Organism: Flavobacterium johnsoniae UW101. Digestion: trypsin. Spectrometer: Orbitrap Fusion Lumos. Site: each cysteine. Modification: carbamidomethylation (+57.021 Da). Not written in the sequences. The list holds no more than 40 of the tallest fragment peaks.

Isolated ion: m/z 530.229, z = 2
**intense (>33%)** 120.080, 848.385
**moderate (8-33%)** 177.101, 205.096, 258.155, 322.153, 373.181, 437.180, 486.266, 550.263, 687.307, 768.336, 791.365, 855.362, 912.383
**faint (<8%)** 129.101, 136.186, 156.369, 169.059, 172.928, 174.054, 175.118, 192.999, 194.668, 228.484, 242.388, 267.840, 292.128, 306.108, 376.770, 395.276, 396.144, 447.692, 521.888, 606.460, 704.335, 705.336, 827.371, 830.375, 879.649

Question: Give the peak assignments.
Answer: 175.12 is y(1), 322.15 is y(2), 437.18 is y(3), 550.26 is y(4), 768.34 is y(5), 855.36 is y(6), 912.38 is y(7), 205.10 is b(2), 292.13 is b(3), 258.16 is y(2)-CH4SO, 373.18 is y(3)-CH4SO, 486.27 is y(4)-CH4SO, 704.34 is y(5)-CH4SO, 791.37 is y(6)-CH4SO, 848.39 is y(7)-CH4SO, 447.69 is y(7)-H2O^2+, 177.10 is a(2), 306.11 is SW[+31.9898] internal, 120.08 is imm. F

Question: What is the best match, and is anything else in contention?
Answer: FGSW[+31.9898]LDM[+15.9949]R
Probability correct: 90%
Alternative assignments: none found